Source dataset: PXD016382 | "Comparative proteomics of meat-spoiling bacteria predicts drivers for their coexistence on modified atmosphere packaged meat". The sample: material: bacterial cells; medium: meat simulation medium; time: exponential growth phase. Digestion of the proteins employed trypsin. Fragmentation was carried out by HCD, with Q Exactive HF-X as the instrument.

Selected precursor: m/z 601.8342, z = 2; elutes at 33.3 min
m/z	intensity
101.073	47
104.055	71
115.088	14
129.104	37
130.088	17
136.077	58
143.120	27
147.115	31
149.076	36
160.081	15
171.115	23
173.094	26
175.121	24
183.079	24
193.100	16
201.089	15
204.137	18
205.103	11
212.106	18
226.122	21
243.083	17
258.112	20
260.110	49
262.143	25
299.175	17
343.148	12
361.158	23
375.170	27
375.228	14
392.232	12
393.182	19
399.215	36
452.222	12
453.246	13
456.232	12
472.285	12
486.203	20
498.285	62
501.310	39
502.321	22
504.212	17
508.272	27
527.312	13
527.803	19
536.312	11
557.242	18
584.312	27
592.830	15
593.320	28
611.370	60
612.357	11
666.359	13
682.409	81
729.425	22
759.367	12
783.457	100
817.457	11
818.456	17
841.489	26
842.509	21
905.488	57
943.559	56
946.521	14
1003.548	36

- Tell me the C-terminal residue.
  Lysine, i.e. K.

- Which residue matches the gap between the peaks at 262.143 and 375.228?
  A gap of 113.085 fits leucine or isoleucine (L/I), residue mass 113.084.

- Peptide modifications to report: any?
  No, none to report.

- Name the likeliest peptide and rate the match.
  MQTLKPEIDK, very strong

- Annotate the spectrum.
  y1 = 147.115, y2 = 262.143, y3 = 375.228, y6 = 729.425, y7 = 842.509, y8 = 943.559, y8++ = 472.285, y9++ = 536.312, b2 = 260.110, b3 = 361.158, y1-H2O = 129.104, y1-NH3 = 130.088, y9-H2O++ = 527.312, y9-NH3++ = 527.803, b2-NH3 = 243.083, b3-H2O = 343.148, b4-H2O = 456.232, precursor-H2O++ = 592.830, precursor-NH3++ = 593.320, imm Q = 101.073, imm M = 104.055
Likely also present: EAGYTAIVSHR, 2+, precursor 602.32. Ions: y1 = 175.121, b2 = 201.089, b3 = 258.112, y3 = 399.215, y4 = 498.285, y5 = 611.370, y6 = 682.409, y7 = 783.457, y8 = 946.521, y9 = 1003.548